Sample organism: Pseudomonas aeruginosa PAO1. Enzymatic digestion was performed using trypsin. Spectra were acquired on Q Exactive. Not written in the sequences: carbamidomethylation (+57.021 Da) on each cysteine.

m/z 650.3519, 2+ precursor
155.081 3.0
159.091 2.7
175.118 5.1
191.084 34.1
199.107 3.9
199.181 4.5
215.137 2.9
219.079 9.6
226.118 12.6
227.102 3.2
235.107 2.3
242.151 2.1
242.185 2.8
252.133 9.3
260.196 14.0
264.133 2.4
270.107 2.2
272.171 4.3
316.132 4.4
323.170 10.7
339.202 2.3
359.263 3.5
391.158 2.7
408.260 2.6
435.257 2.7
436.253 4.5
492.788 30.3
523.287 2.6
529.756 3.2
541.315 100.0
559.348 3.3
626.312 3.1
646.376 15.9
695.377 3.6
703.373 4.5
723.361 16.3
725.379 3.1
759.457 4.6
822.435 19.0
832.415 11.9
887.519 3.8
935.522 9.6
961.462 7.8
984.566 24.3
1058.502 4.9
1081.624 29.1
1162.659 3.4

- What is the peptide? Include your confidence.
  M(ox)APPQISAEVLK [99%]

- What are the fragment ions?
  155.081 b2-64; 191.084 a2; 219.079 b2; 226.118 internal PQ; 242.151 internal QI; 242.185 y2-18; 252.133 b3-64; 260.196 y2; 316.132 b3; 323.170 internal PPQ; 339.202 internal PQI; 359.263 y3; 435.257 y8-18^2; 436.253 internal PPQI; 492.788 y9^2; 523.287 internal PPQIS; 541.315 y10^2; 559.348 y5; 626.312 internal PQISAE; 646.376 y6; 759.457 y7; 887.519 y8; 984.566 y9; 1081.624 y10
Probable co-eluting peptide: GWPEEGIEAGTR/2 at m/z 651.31, with 175.118 y1; 703.373 y7; 832.415 y8; 961.462 y9; 1058.502 y10